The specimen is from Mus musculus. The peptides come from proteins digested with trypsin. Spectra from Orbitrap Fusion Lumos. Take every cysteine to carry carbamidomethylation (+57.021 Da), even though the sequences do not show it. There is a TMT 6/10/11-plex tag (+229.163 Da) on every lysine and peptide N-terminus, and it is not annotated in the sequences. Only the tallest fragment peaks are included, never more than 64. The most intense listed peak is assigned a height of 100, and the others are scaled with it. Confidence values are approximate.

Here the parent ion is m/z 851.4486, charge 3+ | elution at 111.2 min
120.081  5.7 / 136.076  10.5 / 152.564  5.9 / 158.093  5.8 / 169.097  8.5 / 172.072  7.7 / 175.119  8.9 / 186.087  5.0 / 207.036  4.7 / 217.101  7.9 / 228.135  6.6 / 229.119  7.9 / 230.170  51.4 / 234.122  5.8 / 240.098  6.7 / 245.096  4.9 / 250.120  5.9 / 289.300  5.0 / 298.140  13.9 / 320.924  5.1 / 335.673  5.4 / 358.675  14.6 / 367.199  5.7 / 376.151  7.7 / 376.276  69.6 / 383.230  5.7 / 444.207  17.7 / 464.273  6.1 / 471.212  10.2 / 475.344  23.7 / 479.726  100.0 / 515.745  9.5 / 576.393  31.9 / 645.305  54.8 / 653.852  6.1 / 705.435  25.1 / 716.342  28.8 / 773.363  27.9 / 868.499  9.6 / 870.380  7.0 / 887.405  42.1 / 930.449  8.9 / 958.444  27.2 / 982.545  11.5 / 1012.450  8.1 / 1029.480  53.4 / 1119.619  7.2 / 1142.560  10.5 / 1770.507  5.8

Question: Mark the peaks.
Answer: 136.076: Y immonium, 158.093: NA-CO internal, 172.072: GN internal, 186.087: NA internal, 228.135: LN internal, 229.119: ID internal, 230.170: whole tag, 376.276: y1, 475.344: y2, 576.393: y3, 645.305: b4, 705.435: y4, 716.342: b5, 773.363: b6, 868.499: y5, 870.380: b7-NH3, 887.405: b7, 930.449: a8, 958.444: b8, 982.545: y6, 1012.450: b9-NH3, 1029.480: b9, 1142.560: b10

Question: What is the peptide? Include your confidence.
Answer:
1. ADNDAGNAAIDSLLNYETVK (0.99)

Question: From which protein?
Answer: Iron-sulfur clusters transporter ABCB7, mitochondrial (Abcb7, Q61102), residues 325 to 344.

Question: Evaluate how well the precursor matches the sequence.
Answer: m/z (calc) = 851.4463; error = +2.7 ppm.

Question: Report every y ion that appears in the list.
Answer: y1, y2, y3, y4, y5 and y6.